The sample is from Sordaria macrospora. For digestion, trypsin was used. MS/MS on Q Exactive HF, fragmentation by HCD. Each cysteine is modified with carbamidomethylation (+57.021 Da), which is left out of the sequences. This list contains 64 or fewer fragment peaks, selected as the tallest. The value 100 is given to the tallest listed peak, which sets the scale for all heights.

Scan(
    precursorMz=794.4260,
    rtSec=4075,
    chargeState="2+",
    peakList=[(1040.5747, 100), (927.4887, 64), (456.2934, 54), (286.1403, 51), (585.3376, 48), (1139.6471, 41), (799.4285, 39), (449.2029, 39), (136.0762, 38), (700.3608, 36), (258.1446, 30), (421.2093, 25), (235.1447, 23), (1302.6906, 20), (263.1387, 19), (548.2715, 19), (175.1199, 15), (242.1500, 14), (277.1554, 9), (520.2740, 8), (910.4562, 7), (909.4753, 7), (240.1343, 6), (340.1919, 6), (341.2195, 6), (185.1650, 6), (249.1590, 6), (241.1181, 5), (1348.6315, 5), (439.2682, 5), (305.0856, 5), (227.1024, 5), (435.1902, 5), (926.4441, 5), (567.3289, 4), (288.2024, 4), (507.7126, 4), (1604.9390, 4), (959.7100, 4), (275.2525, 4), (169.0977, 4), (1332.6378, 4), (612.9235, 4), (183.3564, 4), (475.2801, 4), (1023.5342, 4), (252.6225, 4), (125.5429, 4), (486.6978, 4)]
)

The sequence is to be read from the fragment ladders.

Neutral precursor mass: 1586.837 Da, from m/z 794.4260 at charge 2+.

y ions: C-terminus first, starting mass water plus a proton (19.018):
y1 175.1199: +156.1021 = R
y2 288.2024: +113.0825 = L/I
y4 456.2934: +168.0910 = a gap that may be A + P (this step gives no order)
y5 585.3376: +129.0442 = E
y6 700.3608: +115.0232 = D
y7 799.4285: +99.0677 = V
y8 927.4887: +128.0602 = Q
y9 1040.5747: +113.0860 = L/I
y10 1139.6471: +99.0724 = V
y11 1302.6906: +163.0435 = Y
What is left from the last y ion to MH+: 285.15 = a gap that may be E + R, or V + W (this step gives no order)

b series, reading in from the N-terminus, initial value a proton (1.007):
b? 286.1403: +285.1330 = a gap that may be E + R, or V + W (this step gives no order)
b? 449.2029: +163.0626 = Y
b? 548.2715: +99.0686 = V

Result: [gap 285.1330]YVLQVDE[gap 168.0910]LR, incomplete where a mass is shown. L is written for L/I.

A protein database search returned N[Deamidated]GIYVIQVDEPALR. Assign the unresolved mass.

285.1330: N[Deamidated]GI, 285.132 by calculation
168.0910: PA, 168.090 by calculation
Total: 1586.830 Da calculated, 1586.837 Da from the precursor.

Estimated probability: 98%
Annotated peaks: 136.0762 = Y immonium | 169.0977 = internal PA | 175.1199 = y1 | 227.1024 = internal EP | 235.1447 = internal YV-28 | 242.1500 = internal IQ | 249.1590 = internal IY-28 | 258.1446 = a3 | 263.1387 = internal YV | 277.1554 = internal IY | 286.1403 = b3 | 288.2024 = y2 | 341.2195 = internal VIQ | 421.2093 = a4 | 439.2682 = y4-17 | 449.2029 = b4 | 456.2934 = y4 | 520.2740 = a5 | 548.2715 = b5 | 567.3289 = y5-18 | 585.3376 = y5 | 700.3608 = y6 | 799.4285 = y7 | 909.4753 = y8-18 | 910.4562 = y8-17 | 927.4887 = y8 | 1023.5342 = y9-17 | 1040.5747 = y9 | 1139.6471 = y10 | 1302.6906 = y11